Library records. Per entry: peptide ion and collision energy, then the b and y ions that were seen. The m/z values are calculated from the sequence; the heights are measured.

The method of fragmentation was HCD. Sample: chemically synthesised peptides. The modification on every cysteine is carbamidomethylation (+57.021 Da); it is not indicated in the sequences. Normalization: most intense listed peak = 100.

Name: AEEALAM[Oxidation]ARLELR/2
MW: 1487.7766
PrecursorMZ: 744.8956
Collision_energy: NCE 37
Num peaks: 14
175.1190 56 y1
201.0870 53 b2
288.2030 100 y2
330.1296 37 b3
379.2376 8 y6²⁺
401.1667 29 b4
417.2456 4 y3
514.2507 8 b5
530.3297 7 y4
580.3344 3 y10²⁺
585.2878 5 b6
644.8557 3 y11²⁺
959.4615 3 b9
1201.5881 5 b11

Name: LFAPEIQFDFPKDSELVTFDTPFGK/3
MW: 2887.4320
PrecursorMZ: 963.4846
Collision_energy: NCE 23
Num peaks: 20
147.1128 4 y1
261.1598 73 b2
332.1969 40 b3
448.2554 6 y4
456.7267 4 y8²⁺
549.3031 10 y5
664.3301 11 y6
811.3985 11 y7
840.9276 10 y15²⁺
912.4462 24 y8
914.4618 11 y16²⁺
939.4696 10 b16²⁺
971.9753 6 y17²⁺
1011.5146 7 y9
1045.5095 14 y18²⁺
1109.5388 11 y19²⁺
1208.5986 10 b10
1279.1285 100 y22²⁺
1314.6471 53 y23²⁺
1388.1813 6 y24²⁺

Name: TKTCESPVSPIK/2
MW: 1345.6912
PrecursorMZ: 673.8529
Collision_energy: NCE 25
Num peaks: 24
147.1128 15 y1
230.1499 81 b2
260.1969 2 y2
331.1976 16 b3
357.2496 30 y3
444.2816 18 y4
491.2282 5 b4
495.7317 1 b9²⁺
508.7577 1 y9²⁺
543.3501 1 y5
544.2581 4 b10²⁺
559.2816 7 y10²⁺
600.8001 1 b11²⁺
620.2708 13 b5
623.3290 21 y11²⁺
640.4028 20 y6
707.3029 10 b6
727.4349 24 y7
856.4775 13 y8
903.4241 10 b8
990.4561 16 b9
1016.5081 27 y9
1117.5558 100 y10
1200.5929 11 b11

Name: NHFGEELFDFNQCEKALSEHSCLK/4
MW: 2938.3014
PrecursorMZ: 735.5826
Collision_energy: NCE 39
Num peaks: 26
147.1128 17 y1
252.1091 90 b2
260.1969 15 y2
293.1244 2 b5²⁺
322.6629 4 y5²⁺
399.1775 41 b3
420.2275 22 y3
430.7002 3 y7²⁺
456.1990 11 b4
507.2596 42 y4
585.2416 35 b5
586.8082 4 y10²⁺
644.3185 28 y5
714.2842 100 b6
731.3448 13 y12²⁺
773.3610 12 y6
827.3682 41 b7
852.3956 5 y14²⁺
860.3931 32 y7
973.4772 18 y8
983.4433 5 y16²⁺
1044.5143 24 y9
1089.4636 10 b9
1172.6093 9 y10
1301.6519 5 y11
1461.6825 5 y12

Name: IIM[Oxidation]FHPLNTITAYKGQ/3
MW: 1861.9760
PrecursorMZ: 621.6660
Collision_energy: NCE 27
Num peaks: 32
147.0764 7 y1
204.0979 1 y2
227.1754 23 b2
332.1928 17 y3
334.1741 8 y6²⁺
374.2108 10 b3
378.1991 1 b6²⁺
390.7162 2 y7²⁺
434.7411 3 b7²⁺
491.7626 10 b8²⁺
495.2562 22 y4
521.2792 6 b4
542.2864 29 b9²⁺
566.2933 23 y5
598.8284 2 b10²⁺
603.3299 4 y11²⁺
649.3523 8 b11²⁺
658.3381 10 b5
667.3409 100 y6
671.8593 3 y12²⁺
745.3936 5 y13²⁺
755.3909 2 b6
780.4250 9 y7
818.9113 32 y14²⁺
868.4750 4 b7
875.4532 11 y15²⁺
881.4727 3 y8
982.5179 9 b8
995.5156 4 y9
1083.5656 26 b9
1196.6497 3 b10
1205.6525 5 y11

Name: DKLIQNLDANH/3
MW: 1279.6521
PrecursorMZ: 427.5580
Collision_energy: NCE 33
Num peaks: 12
156.0768 100 y1
244.1292 3 b2
270.1197 4 y2
299.6816 1 b5²⁺
341.1568 6 y3
357.2133 11 b3
456.1837 10 y4
470.2973 17 b4
506.2771 1 b9²⁺
569.2678 2 y5
683.3107 1 y6
712.3988 2 b6

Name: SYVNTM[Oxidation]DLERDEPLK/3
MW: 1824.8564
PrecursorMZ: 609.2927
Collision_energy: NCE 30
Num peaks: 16
147.1128 15 y1
251.1026 66 b2
260.1969 1 y2
350.1711 6 b3
357.2496 20 y3
486.2922 10 y4
500.2771 5 y8²⁺
557.7906 1 y9²⁺
631.3083 5 y10²⁺
681.8321 30 y11²⁺
738.8536 89 y12²⁺
788.3878 100 y13²⁺
869.9194 2 y14²⁺
886.4629 2 y7
999.5469 4 y8
1114.5739 4 y9

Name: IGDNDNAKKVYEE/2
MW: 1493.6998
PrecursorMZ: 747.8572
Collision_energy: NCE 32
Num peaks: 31
148.0604 25 y1
171.1128 24 b2
277.1030 37 y2
286.1397 25 b3
400.1827 13 b4
440.1664 40 y3
478.7434 8 b9²⁺
490.7560 9 y8²⁺
515.2096 25 b5
528.2776 18 b10²⁺
548.2695 11 y9²⁺
605.2910 51 y10²⁺
609.8093 28 b11²⁺
629.2526 5 b6
662.8044 32 y11²⁺
667.3297 42 y5
674.3306 33 b12²⁺
691.3151 100 y12²⁺
700.2897 11 b7
795.4247 27 y6
828.3846 14 b8
866.4618 18 y7
956.4796 26 b9
980.5048 17 y8
1055.5480 36 b10
1095.5317 11 y9
1209.5746 5 y10
1218.6113 17 b11
1324.6016 4 y11
1347.6539 2 b12
1381.6230 9 y12

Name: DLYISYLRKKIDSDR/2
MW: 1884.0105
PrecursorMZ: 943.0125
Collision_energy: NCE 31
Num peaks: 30
175.1190 79 y1
229.1183 9 b2
290.1459 2 y2
377.1779 100 y3
392.1816 16 b3
492.2049 5 y4
505.2657 2 b4
509.2936 1 y8²⁺
565.8356 3 y9²⁺
592.2977 2 b5
605.2889 4 y5
640.8717 2 b10²⁺
647.3673 2 y10²⁺
690.8834 4 y11²⁺
697.4138 1 b11²⁺
733.3839 5 y6
747.4254 4 y12²⁺
754.9272 2 b12²⁺
798.4432 1 b13²⁺
828.9570 3 y13²⁺
855.9567 5 b14²⁺
861.4789 9 y7
885.4991 73 y14²⁺
1024.5463 4 b8
1152.6411 2 b9
1280.7361 2 b10
1393.8202 6 b11
1508.8472 42 b12
1595.8792 2 b13
1710.9061 20 b14

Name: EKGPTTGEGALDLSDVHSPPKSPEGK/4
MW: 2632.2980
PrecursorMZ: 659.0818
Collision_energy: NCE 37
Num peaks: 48
147.1128 4 y1
204.1343 27 y2
257.1370 1 b5²⁺
258.1448 5 b2
315.1663 8 b3
333.1768 4 y3
371.7083 1 y7²⁺
412.2191 8 b4
420.2347 5 y8²⁺
429.2036 2 b9²⁺
430.2296 47 y4
463.7507 3 y9²⁺
464.7222 2 b10²⁺
493.2597 2 y14³⁺
513.2667 4 b5
517.2617 30 y5
521.2642 2 b11²⁺
532.2802 15 y10²⁺
569.2967 1 y16³⁺
578.7776 1 b12²⁺
581.8144 11 y11²⁺
614.3144 5 b6
631.3059 2 b19³⁺
635.3197 6 b13²⁺
639.3279 22 y12²⁺
645.3566 4 y6
671.3359 7 b7
682.8439 31 y13²⁺
706.3552 2 b21³⁺
739.3859 26 y14²⁺
742.4094 20 y7
796.8994 44 y15²⁺
800.3785 7 b8
835.4258 1 y25³⁺
839.4622 100 y8
853.4414 13 y16²⁺
857.4000 15 b9
888.9600 2 y17²⁺
917.4707 7 y18²⁺
926.4942 40 y9
928.4371 23 b10
1010.5027 1 y20²⁺
1041.5211 1 b11
1063.5531 15 y10
1156.5481 5 b12
1162.6215 3 y11
1277.6484 2 y12
1364.6804 2 y13

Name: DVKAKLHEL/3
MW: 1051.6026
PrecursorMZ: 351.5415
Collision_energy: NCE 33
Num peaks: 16
132.1019 100 y1
215.1026 4 b2
261.1445 3 y2
271.6685 27 b5²⁺
320.1949 6 y5²⁺
355.7134 8 y6²⁺
396.7400 3 b7²⁺
398.2034 43 y3
414.2347 14 b4
419.7609 21 y7²⁺
469.2951 4 y8²⁺
511.2875 15 y4
542.3297 10 b5
639.3824 14 y5
710.4196 31 y6
838.5145 4 y7

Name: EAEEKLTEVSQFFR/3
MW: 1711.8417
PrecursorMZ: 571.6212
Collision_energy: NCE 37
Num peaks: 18
175.1190 21 y1
201.0870 5 b2
322.1874 16 y2
330.1296 2 b3
342.6768 1 y5²⁺
459.1722 1 b4
469.2558 47 y3
587.2672 2 b5
597.3143 31 y4
627.8457 2 y10²⁺
684.3464 100 y5
700.3512 3 b6
783.4148 31 y6
801.3989 2 b7
912.4574 20 y7
930.4415 3 b8
1013.5051 14 y8
1126.5891 8 y9

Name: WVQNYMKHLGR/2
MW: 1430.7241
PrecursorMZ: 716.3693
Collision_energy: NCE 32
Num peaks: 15
175.1190 41 y1
232.1404 41 y2
286.1550 45 b2
345.2245 45 y3
414.2136 16 b3
482.2834 65 y4
509.7662 12 y8²⁺
573.7955 35 y9²⁺
610.3784 39 y5
623.3297 43 y10²⁺
741.4188 48 y6
904.4822 36 y7
1018.5251 63 y8
1146.5836 100 y9
1245.6521 11 y10

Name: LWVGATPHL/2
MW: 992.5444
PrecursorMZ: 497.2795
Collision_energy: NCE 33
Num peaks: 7
132.1019 22 y1
269.1608 30 y2
300.1707 66 b2
366.2136 100 y3
595.3198 37 y6
694.3882 61 y7
880.4676 7 y8